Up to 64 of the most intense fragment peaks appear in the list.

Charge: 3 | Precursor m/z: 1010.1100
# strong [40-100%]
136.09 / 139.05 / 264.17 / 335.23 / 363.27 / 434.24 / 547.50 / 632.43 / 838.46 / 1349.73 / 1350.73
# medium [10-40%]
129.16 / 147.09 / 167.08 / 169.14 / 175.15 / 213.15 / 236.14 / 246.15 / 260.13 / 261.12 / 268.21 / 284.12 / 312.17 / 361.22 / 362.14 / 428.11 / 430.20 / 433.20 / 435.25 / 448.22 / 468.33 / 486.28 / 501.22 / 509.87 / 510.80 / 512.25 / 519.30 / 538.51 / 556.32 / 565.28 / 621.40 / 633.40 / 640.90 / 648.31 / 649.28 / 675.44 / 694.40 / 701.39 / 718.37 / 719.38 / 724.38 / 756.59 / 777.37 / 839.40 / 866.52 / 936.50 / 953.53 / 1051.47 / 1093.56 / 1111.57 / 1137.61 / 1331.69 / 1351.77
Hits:
1. S(+79.97)PPVAMETASTGMAAVPDALDHS(+79.97)PSSTLK (90%)
Modified residues: phosphorylation on S1 and phosphorylation on S23
Formula: C121H200N32O50P2S2
Calculated mass: 3027.3008 Da
Precursor error: +2.4 ppm
Intensity explained: 49%
Bonds covered: 9 of 28
From protein: Reticulon-1 (Rtn1, Q8K0T0)
Position in protein: 70-98
Species: Mus musculus
Observed mass: 3027.308 Da
Residues whose order the peaks leave open: S1-P3, V4-V16, P17-D21, H22-S23
Ion assignments: 147.09 -> y1, 260.13 -> y2, 361.22 -> y3, 448.22 -> y4, 268.21 -> y5++, 632.43 -> y6, 936.50 -> y8, 724.38 -> y13++, 362.14 -> b3, 129.16 -> y1-H2O, 701.39 -> y7-H3PO4, 838.46 -> y8-H3PO4, 1137.61 -> y11-H3PO4, 1349.73 -> y13-H3PO4, 167.08 -> b2-H3PO4, 264.17 -> b3-H3PO4, 363.27 -> b4-H3PO4, 434.24 -> b5-H3PO4, 565.28 -> b6-H3PO4, 694.40 -> b7-H3PO4, 866.52 -> b9-H3PO4, 1111.57 -> b12-H3PO4, 433.20 -> a4, 953.53 -> y9-H3PO4 or b10-H3PO4, 1051.47 -> y9 or b10, 435.25 -> b5-H3PO4 iso1, 633.40 -> y6 iso1, 839.40 -> y8-H3PO4 iso1

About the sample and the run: The specimen is from Mus musculus. Spectra from Orbitrap Fusion Lumos. Fragments were measured at unit resolution, so match them within 0.5 m/z.